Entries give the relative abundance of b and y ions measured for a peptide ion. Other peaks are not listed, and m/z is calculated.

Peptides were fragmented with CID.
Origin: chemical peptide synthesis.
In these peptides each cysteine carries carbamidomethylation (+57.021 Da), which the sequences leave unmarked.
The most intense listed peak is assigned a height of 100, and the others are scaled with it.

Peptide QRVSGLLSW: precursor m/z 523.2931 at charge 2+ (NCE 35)
205.097 58 y1
236.137 1 b4(2+)
264.648 2 b5(2+)
285.167 6 b2
292.129 91 y2
321.190 2 b6(2+)
377.732 6 b7(2+)
384.235 8 b3
405.213 24 y3
421.248 27 b8(2+)
459.264 3 y8(2+)
471.267 7 b4
528.289 1 b5
575.319 4 y5
641.373 33 b6
662.351 9 y6
754.457 100 b7
761.419 2 y7
841.489 92 b8
917.520 2 y8

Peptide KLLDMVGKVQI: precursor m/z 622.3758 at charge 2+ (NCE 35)
242.186 40 b2
260.160 16 y2
301.173 1 b5(2+)
322.211 1 y6(2+)
355.270 15 b3
359.229 11 y3
379.217 1 b7(2+)
443.265 3 b8(2+)
445.244 1 y8(2+)
470.297 73 b4
487.324 14 y4
492.799 16 b9(2+)
544.345 88 y5
556.828 83 b10(2+)
558.328 3 y10(2+)
601.338 38 b5
643.414 47 y6
700.406 100 b6
757.428 26 b7
774.454 91 y7
885.523 51 b8
889.481 51 y8
984.591 81 b9
1002.565 63 y9
1112.650 3 b10
1115.649 40 y10

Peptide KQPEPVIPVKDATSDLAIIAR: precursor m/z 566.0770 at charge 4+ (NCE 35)
175.119 4 y1
177.610 1 b3(2+)
180.124 1 y3(2+)
236.666 6 y4(2+)
242.132 1 b4(2+)
246.156 9 y2
257.161 1 b2
272.184 3 y5(2+)
290.658 1 b5(2+)
328.726 3 y6(2+)
340.192 4 b6(2+)
354.214 1 b3
359.240 47 y3
386.240 2 y7(2+)
396.734 29 b7(2+)
411.240 2 b11(3+)
425.242 2 y12(3+)
429.756 1 y8(2+)
434.919 5 b12(3+)
445.261 4 b8(2+)
458.265 2 y13(3+)
468.601 2 b13(3+)
472.324 62 y4
480.280 4 y9(2+)
483.256 4 b4
490.616 11 y14(3+)
494.795 5 b9(2+)
528.310 11 y15(3+)
543.361 45 y5
561.333 1 y16(3+)
573.312 12 y11(2+)
573.649 12 b16(3+)
580.309 5 b5
593.684 3 y17(3+)
597.328 100 b17(3+)
616.356 4 b11(2+)
636.698 4 y18(3+)
637.359 4 y12(2+)
651.874 7 b12(2+)
656.445 5 y6
672.717 38 b19(3+)
679.377 26 b6
696.396 14 b20(3+)
702.398 5 b13(2+)
711.735 6 y20(3+)
735.420 61 y14(2+)
745.914 6 b14(2+)
771.472 3 y7
792.461 26 b7
803.428 87 b15(2+)
841.496 1 y16(2+)
858.504 1 y8
859.970 32 b16(2+)
889.514 1 b8
895.488 54 b17(2+)
952.030 9 b18(2+)
954.544 1 y18(2+)
959.552 1 y9
988.583 1 b9
1008.572 1 b19(2+)
1030.589 1 y10
1116.678 1 b10

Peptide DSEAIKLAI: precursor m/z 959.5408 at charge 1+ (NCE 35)
316.223 1 y3
332.109 2 b3
403.146 20 b4
444.318 14 y4
516.230 41 b5
557.402 3 y5
628.439 2 y6
644.325 11 b6
757.409 73 b7
757.482 73 y7
828.446 100 b8
844.514 16 y8

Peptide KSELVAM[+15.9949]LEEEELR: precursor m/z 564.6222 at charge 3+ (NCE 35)
173.092 1 b3(2+)
175.119 7 y1
209.126 1 y3(2+)
216.134 1 b2
273.648 1 y4(2+)
279.168 1 b5(2+)
288.203 14 y2
314.687 1 b6(2+)
338.169 5 y5(2+)
345.177 2 b3
388.205 33 b7(2+)
402.690 6 y6(2+)
417.246 18 y3
444.747 17 b8(2+)
458.261 9 b4
459.232 14 y7(2+)
532.750 15 y8(2+)
546.288 42 y4
557.329 18 b5
573.789 20 b10(2+)
617.803 5 y10(2+)
628.366 23 b6
638.310 10 b11(2+)
674.345 4 y11(2+)
675.331 100 y5
702.832 12 b12(2+)
738.866 1 y12(2+)
759.374 16 b13(2+)
775.402 37 b7
782.382 22 y13(2+)
804.373 39 y6
888.486 14 b8
917.457 23 y7
1017.529 8 b9
1064.493 1 y8
1135.530 1 y9
1146.571 1 b10
1234.598 1 y10
1275.614 1 b11
1404.656 1 b12

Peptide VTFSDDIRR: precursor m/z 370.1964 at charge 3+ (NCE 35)
166.114 1 y2(2+)
175.119 4 y1
201.123 53 b2
222.656 100 y3(2+)
280.169 6 y4(2+)
331.220 2 y2
337.683 4 y5(2+)
348.192 1 b3
381.199 19 y6(2+)
435.224 1 b4
444.304 1 y3
467.735 1 b8(2+)
505.257 71 y8(2+)
550.251 1 b5
559.331 1 y4
665.278 11 b6
761.390 1 y6

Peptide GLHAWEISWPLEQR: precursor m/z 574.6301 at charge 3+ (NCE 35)
175.119 1 y1
190.108 1 b4(2+)
273.156 1 y4(2+)
283.148 1 b5(2+)
303.178 4 y2
308.172 1 b3
321.682 64 y5(2+)
379.209 1 b4
404.211 5 b7(2+)
414.722 25 y6(2+)
432.220 10 y3
447.727 7 b8(2+)
458.238 7 y7(2+)
514.780 1 y8(2+)
540.767 89 b9(2+)
545.304 11 y4
565.288 1 b5
589.293 5 b10(2+)
642.357 100 y5
645.835 3 b11(2+)
672.341 1 y10(2+)
694.331 3 b6
707.859 1 y11(2+)
710.356 2 b12(2+)
774.386 2 b13(2+)
776.389 1 y12(2+)
807.415 8 b7
828.436 7 y6
894.447 14 b8
915.468 4 y7
1028.552 1 y8
1080.526 17 b9

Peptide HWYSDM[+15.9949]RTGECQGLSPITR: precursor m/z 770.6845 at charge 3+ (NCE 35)
244.108 1 b3(2+)
276.167 2 y2
287.171 1 y5(2+)
324.146 17 b2
345.138 1 b5(2+)
372.224 2 y7(2+)
389.251 5 y3
436.253 1 y8(2+)
486.303 5 y4
487.209 4 b3
496.706 2 b7(2+)
516.269 2 y9(2+)
573.336 6 y5
574.241 3 b4
575.740 9 b9(2+)
609.301 1 y11(2+)
640.262 10 b10(2+)
686.420 9 y6
689.268 27 b5
737.875 16 y13(2+)
743.441 65 y7
784.306 3 b12(2+)
811.393 63 y14(2+)
812.817 17 b13(2+)
836.303 2 b6
868.906 5 y15(2+)
869.359 7 b14(2+)
871.500 4 y8
912.422 29 y16(2+)
912.875 29 b15(2+)
961.401 2 b16(2+)
993.954 100 y17(2+)
1017.943 4 b17(2+)
1031.530 8 y9
1086.994 52 y18(2+)
1093.452 2 b8
1150.474 1 b9
1160.573 1 y10
1217.594 2 y11
1279.516 1 b10

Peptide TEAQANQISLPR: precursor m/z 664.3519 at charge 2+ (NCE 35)
231.098 13 b2
272.172 100 y2
302.135 9 b3
357.219 1 y6(2+)
385.256 53 y3
414.240 1 y7(2+)
430.193 9 b4
449.759 1 y8(2+)
472.288 86 y4
501.230 14 b5
513.788 8 y9(2+)
549.307 66 y10(2+)
585.372 35 y5
613.828 2 y11(2+)
615.273 7 b6
713.430 21 y6
743.332 12 b7
827.473 50 y7
856.416 31 b8
898.510 53 y8
943.448 26 b9
1026.569 19 y9
1056.532 55 b10
1097.606 18 y10
1153.585 5 b11
1226.649 1 y11

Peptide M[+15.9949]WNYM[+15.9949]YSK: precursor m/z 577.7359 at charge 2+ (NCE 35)
234.145 10 y2
334.122 33 b2
354.157 1 y5(2+)
397.208 18 y3
411.179 1 y6(2+)
448.165 13 b3
504.218 7 y7(2+)
544.244 16 y4
611.228 8 b4
707.307 50 y5
758.264 8 b5
821.350 100 y6
921.327 8 b6
1007.429 12 y7
1008.359 10 b7

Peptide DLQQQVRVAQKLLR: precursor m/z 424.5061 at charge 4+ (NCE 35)
175.119 1 y1
201.147 15 y3(2+)
229.118 5 b2
243.497 1 y6(3+)
265.195 1 y4(2+)
288.203 1 y2
328.554 1 y8(3+)
357.177 1 b3
361.577 3 y9(3+)
401.287 1 y3
404.263 6 y10(3+)
414.277 1 y7(2+)
432.246 1 b11(3+)
434.735 1 b7(2+)
446.949 35 y11(3+)
469.940 1 b12(3+)
484.270 17 b8(2+)
489.635 100 y12(3+)
492.327 1 y8(2+)
507.635 1 b13(3+)
519.788 1 b9(2+)
527.330 1 y13(3+)
529.382 1 y4
541.861 1 y9(2+)
583.817 1 b10(2+)
605.891 1 y10(2+)
613.294 1 b5
647.865 1 b11(2+)
657.441 1 y5
669.920 1 y11(2+)
704.407 1 b12(2+)
712.362 1 b6
728.478 1 y6
733.949 1 y12(2+)
868.464 1 b7
967.532 1 b8
1038.569 1 b9
1166.628 1 b10

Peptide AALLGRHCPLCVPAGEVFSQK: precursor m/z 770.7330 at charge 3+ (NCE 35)
256.166 1 b3
275.171 1 y2
360.219 1 b7(2+)
362.203 2 y3
369.195 1 y6(2+)
369.250 1 b4
426.271 3 b5
433.224 1 y8(2+)
440.235 7 b8(2+)
481.751 12 y9(2+)
488.761 3 b9(2+)
509.272 3 y4
531.285 7 y10(2+)
545.303 11 b10(2+)
582.372 2 b6
608.340 5 y5
611.300 11 y11(2+)
625.318 33 b11(2+)
667.842 1 y12(2+)
674.852 81 b12(2+)
716.369 10 y13(2+)
719.431 8 b7
723.379 11 b13(2+)
737.383 2 y6
758.897 7 b14(2+)
787.408 2 b15(2+)
794.404 6 y7
796.384 3 y14(2+)
851.929 10 b16(2+)
864.913 1 y15(2+)
865.441 7 y8
879.462 15 b8
901.464 9 b17(2+)
942.964 2 y16(2+)
962.494 100 y9
971.475 21 y17(2+)
974.998 6 b18(2+)
976.515 1 b9
1028.017 12 y18(2+)
1061.563 11 y10
1084.559 3 y19(2+)
1089.599 3 b10
1221.593 8 y11
1249.629 1 b11
1334.677 1 y12
1348.698 7 b12
1431.730 2 y13
1445.750 1 b13
1516.787 1 b14
1573.809 1 b15
1591.761 1 y14
1728.820 1 y15

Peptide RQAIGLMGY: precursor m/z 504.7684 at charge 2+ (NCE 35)
235.148 1 b4(2+)
263.658 1 b5(2+)
483.227 3 y4
526.310 11 b5
540.249 32 y5
639.394 100 b6
653.333 12 y6
724.370 4 y7
770.434 62 b7
827.456 72 b8
852.428 1 y8

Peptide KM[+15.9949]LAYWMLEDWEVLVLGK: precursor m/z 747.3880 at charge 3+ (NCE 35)
265.189 3 y5(2+)
276.138 6 b2
312.165 10 b5(2+)
317.218 56 y3
379.245 11 y7(2+)
389.222 10 b3
405.204 4 b6(2+)
416.287 77 y4
460.259 6 b4
472.284 35 y8(2+)
527.267 12 b8(2+)
529.371 87 y5
591.788 61 b9(2+)
594.319 17 y10(2+)
623.322 24 b5
628.439 100 y6
649.301 61 b10(2+)
650.861 40 y11(2+)
742.341 3 b11(2+)
757.482 86 y7
806.862 37 b12(2+)
809.401 17 b6
809.421 17 y13(2+)
856.397 81 b13(2+)
912.939 61 b14(2+)
926.471 37 y15(2+)
940.442 49 b7
943.561 51 y8
983.013 43 y16(2+)
1047.526 35 b17(2+)
1053.526 28 b8
1056.531 35 y17(2+)
1058.588 75 y9
1182.569 35 b9
1187.631 42 y10
1297.596 13 b10
1300.715 13 y11
1431.755 1 y12
1483.675 2 b11
1612.717 1 b12
1617.834 1 y13
1780.898 1 y14
1851.935 1 y15